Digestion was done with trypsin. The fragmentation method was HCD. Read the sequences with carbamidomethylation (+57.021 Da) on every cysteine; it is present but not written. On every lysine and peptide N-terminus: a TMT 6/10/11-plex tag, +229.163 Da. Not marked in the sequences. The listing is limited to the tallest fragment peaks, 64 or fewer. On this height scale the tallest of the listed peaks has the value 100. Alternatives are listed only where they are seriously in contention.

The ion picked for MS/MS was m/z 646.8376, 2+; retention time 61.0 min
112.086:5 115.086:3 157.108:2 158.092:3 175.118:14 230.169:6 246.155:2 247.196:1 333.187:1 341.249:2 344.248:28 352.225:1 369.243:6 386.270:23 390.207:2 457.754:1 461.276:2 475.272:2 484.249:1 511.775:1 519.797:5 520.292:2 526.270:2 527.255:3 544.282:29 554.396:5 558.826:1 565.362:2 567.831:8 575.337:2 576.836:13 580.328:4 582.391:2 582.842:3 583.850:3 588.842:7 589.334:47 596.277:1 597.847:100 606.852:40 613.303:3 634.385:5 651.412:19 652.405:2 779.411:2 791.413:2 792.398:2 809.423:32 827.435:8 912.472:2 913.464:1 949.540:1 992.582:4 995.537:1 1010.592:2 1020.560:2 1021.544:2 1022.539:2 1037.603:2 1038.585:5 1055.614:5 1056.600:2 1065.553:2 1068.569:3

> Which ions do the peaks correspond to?
y1 +R	175.118
y2 +A	246.155
y3 +S	333.187
y4 +G	390.207
y6 +PG	544.282
b1 +R	386.270
b3 +PV	582.391
y1-H2O	157.108
y1-NH3	158.092
y6-H2O	526.270
y6-NH3	527.255
y7-H3PO4	613.303
y9-H3PO4	809.423
b3-NH3	565.362
b4-H3PO4	651.412
b8-H3PO4	949.540
b8-H3PO4++	475.272
a3	554.396
precursor-H3PO4++	597.847
imm(R-NH3)	112.086
cleaved tag	230.169

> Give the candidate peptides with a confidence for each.
RPVS(+79.97)PGGSAR (very high)